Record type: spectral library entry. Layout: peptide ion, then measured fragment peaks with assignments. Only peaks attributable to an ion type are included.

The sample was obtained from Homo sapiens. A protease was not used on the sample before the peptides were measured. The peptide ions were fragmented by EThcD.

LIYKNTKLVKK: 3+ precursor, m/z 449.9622
609.905 <100%> "c10^2"
700.484 <66%> "z6"
814.530 <63%> "z7"
535.360 <58%> "c4"
878.540 <51%> "c7"
1090.703 <50%> "c9"
553.351 <46%> "z9^2"
561.859 <44%> "y9^2 isotope"
561.352 <41%> "y9^2"
750.464 <40%> "c6"
942.624 <35%> "z8"
Estimated confidence: 99%

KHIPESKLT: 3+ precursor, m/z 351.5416
622.367 <100%> "c5"
771.439 <96%> "z7"
475.794 <70%> "c8^2"
709.397 <68%> "c6"
493.324 <62%> "c4"
419.252 <42%> "c7^2"
908.501 <28%> "z8"
283.189 <26%> "c2"
266.161 <22%> "b2"
837.490 <19%> "c7"
432.259 <17%> "z4"
561.303 <16%> "z5"
674.367 <16%> "y6"
110.071 <6%> "H immonium"
Estimated confidence: 99%

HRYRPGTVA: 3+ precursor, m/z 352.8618
392.720 <100%> "c6^2"
584.327 <80%> "z6"
474.258 <79%> "c3"
492.778 <71%> "c8^2"
784.432 <62%> "c6"
434.730 <40%> "b7^2"
747.392 <40%> "z7"
311.195 <39%> "c2"
727.412 <36%> "c5"
443.245 <34%> "c7^2"
484.264 <26%> "b8^2"
903.482 <26%> "z8"
904.499 <14%> "z8+H"
110.070 <14%> "H immonium"
885.478 <13%> "c7"
726.398 <12%> "c5-H"
783.424 <10%> "c6-H"
984.541 <10%> "c8"
429.235 <8%> "a3"
384.207 <7%> "b6^2"
426.227 <6%> "b7-H2O^2 isotope"
425.727 <6%> "b7-H2O^2"
Estimated confidence: 99%

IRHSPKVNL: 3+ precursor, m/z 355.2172
424.280 <100%> "c3"
641.374 <81%> "z6"
418.270 <78%> "c7^2"
475.286 <69%> "c8^2"
778.436 <45%> "z7"
736.460 <38%> "c6"
287.220 <32%> "c2"
835.527 <24%> "c7"
608.367 <24%> "c5"
407.259 <21%> "b3"
949.567 <20%> "c8"
466.771 <18%> "b8^2"
Estimated confidence: 99%

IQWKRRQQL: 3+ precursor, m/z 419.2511
573.351 <100%> "c4"
571.836 <93%> "y8^2"
684.402 <83%> "z5"
571.338 <77%> "c8^2"
443.281 <65%> "c6^2"
507.803 <57%> "y7^2"
507.310 <52%> "c7^2"
999.581 <37%> "z7+H"
729.451 <33%> "c5"
1127.639 <30%> "z8+H"
813.504 <29%> "z6+H"
812.506 <24%> "z6"
563.825 <23%> "z8^2"
1013.607 <22%> "c7"
998.589 <17%> "z7"
499.796 <15%> "z7^2"
528.305 <15%> "z4"
445.259 <14%> "c3"
885.554 <13%> "c6"
242.150 <10%> "b2"
1126.647 <9%> "z8"
406.750 <7%> "z6^2"
700.421 <7%> "y5"
1142.669 <7%> "y8"
131.119 <5%> "c1"
Estimated confidence: 99%

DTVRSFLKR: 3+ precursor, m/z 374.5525
964.555 <100%> "c8"
576.310 <96%> "c5"
489.279 <94%> "c4"
634.381 <87%> "z5"
836.462 <60%> "c7"
723.377 <60%> "c6"
357.224 <57%> "internal TVR"
791.487 <48%> "z6+H"
395.743 <41%> "z6^2"
991.609 <31%> "z8+H"
416.296 <30%> "y3"
453.286 <28%> "y7^2"
495.806 <18%> "z8^2"
445.280 <16%> "z7^2"
303.217 <16%> "y2"
368.550 <15%> "prec-H2O^3"
890.557 <11%> "z7+H"
495.299 <10%> "y8-NH3^2"
189.088 <10%> "a2"
120.081 <8%> "F immonium"
474.269 <7%> "b8^2"
403.752 <7%> "y6^2"
Estimated confidence: 99%